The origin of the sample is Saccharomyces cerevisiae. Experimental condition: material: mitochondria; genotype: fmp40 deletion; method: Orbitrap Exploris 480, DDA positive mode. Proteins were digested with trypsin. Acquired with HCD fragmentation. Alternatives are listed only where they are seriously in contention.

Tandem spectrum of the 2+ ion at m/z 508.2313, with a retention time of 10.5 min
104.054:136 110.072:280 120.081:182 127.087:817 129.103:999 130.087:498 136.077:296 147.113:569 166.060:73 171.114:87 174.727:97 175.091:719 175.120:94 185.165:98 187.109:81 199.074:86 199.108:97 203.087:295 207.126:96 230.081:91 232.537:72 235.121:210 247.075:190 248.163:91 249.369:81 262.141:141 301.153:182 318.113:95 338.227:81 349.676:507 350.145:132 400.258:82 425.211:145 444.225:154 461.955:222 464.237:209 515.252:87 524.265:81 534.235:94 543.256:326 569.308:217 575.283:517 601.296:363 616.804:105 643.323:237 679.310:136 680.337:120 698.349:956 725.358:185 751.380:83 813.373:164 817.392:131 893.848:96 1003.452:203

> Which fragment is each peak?
129.103: y1-H2O+ | 698.349: y6+ | 175.091: a2+ | 147.113: y1+ | 349.676: y6++ | 130.087: y1-NH3+ | 601.296: y5+ | 203.087: b2+ | 110.072: imm. H | 235.121: int. PH | 464.237: y4+ | 247.075: int. MD | 301.153: y5++ | 813.373: y7+ | 104.054: imm. M | 350.145: int. DPH | 680.337: y6-H2O+ | 207.126: int. PH-CO | 318.113: b3+ | 248.163: y2+

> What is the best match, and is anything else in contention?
{"AMDPHDTTK": "99%"}

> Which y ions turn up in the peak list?
y1, y2, y4, y5, y6 and y7.

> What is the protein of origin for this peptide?
NADH-cytochrome b5 reductase 1 (CBR1, P38626), residues 169 to 177.

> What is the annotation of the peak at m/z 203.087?
Ion b2+ is the peak at m/z 203.087: the first 2 residues (AM), charge 1+.

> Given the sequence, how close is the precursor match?
We calculate m/z 508.2293, so the error is +3.9 ppm.